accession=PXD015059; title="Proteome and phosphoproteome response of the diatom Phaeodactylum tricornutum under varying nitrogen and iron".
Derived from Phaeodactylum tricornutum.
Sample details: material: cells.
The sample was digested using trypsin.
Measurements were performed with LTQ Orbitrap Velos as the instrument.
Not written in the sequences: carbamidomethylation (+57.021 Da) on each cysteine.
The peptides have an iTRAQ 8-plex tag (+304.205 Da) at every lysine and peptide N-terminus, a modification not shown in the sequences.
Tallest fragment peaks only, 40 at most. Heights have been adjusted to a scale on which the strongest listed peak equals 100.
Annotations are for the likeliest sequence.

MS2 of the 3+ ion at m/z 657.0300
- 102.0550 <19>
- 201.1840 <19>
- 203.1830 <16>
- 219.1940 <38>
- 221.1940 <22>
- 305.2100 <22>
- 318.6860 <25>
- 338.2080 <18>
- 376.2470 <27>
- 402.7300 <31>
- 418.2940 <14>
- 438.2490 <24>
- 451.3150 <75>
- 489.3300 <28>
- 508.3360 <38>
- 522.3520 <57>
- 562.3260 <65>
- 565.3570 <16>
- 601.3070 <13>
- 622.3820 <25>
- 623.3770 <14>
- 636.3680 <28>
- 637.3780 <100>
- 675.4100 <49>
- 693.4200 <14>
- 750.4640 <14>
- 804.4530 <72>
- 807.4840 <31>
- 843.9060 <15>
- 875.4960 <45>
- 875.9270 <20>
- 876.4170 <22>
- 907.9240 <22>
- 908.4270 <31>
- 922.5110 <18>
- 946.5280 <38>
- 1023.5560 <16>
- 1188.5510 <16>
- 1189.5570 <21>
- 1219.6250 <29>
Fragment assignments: 451.3150 y1, 522.3520 y2, 637.3780 y3, 750.4640 y4, 807.4840 y5, 922.5110 y6, 1023.5560 y7, 376.2470 b1, 562.3260 b2, 675.4100 b3, 804.4530 b4, 875.4960 b5, 946.5280 b6, 1219.6250 b9, 102.0550 imm(E), 305.2100 whole tag
Likeliest peptide: AWIEAATDGLDAK
Certainty: 99%
PTMs: only the fixed ones
Molecular formula: C74[13C]14H141N21[15N]2O27
Calculated monoisotopic mass: 1968.0778 Da
Precursor error: -4.9 ppm
Explained intensity: 56%
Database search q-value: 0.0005
From protein: Alanine--tRNA ligase (PHATRDRAFT_47999, B7G5M3)
Position in protein: 915-927
Precursor neutral mass: 1968.068 Da
Order not shown by the fragments: none